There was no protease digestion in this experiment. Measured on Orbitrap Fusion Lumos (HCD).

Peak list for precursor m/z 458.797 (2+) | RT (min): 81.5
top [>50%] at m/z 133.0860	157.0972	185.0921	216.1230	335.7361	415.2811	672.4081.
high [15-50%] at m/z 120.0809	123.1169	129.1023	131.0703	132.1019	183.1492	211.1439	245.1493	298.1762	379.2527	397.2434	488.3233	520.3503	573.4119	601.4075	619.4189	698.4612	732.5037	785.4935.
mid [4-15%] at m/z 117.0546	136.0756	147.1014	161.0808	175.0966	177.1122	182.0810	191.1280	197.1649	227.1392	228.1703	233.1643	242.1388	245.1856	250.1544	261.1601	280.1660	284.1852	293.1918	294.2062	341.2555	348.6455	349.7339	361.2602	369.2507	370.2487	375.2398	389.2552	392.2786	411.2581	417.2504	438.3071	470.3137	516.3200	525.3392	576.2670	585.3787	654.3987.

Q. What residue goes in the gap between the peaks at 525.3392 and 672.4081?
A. Gap 147.0689: phenylalanine (F), residue mass 147.0684.

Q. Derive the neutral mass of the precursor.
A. The value is 915.579 Da, the product of (m/z − 1.00728) and 2.

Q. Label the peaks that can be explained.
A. 120.08 -> immonium F; 132.10 -> y1; 157.10 -> a2; 185.09 -> b2; 245.19 -> y2; 280.17 -> b3-18; 298.18 -> b3; 341.26 -> int LVK; 369.25 -> a4; 375.24 -> int VKF; 389.26 -> int KFI; 397.24 -> b4; 415.28 -> y7^2; 438.31 -> int PLVK; 488.32 -> int LVKF; 520.35 -> y4; 525.34 -> b5; 585.38 -> int PLVKF; 619.42 -> y5; 654.40 -> b6-18; 672.41 -> b6; 698.46 -> int PLVKFI; 732.50 -> y6; 785.49 -> b7

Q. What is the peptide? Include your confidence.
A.
* SPLVKFIL 0.99

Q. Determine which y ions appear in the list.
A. y1, y2, y4, y5, y6 and y7.

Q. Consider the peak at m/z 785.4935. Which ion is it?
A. m/z 785.4935 represents b7, namely the first 7 residues (SPLVKFI), charge 1+.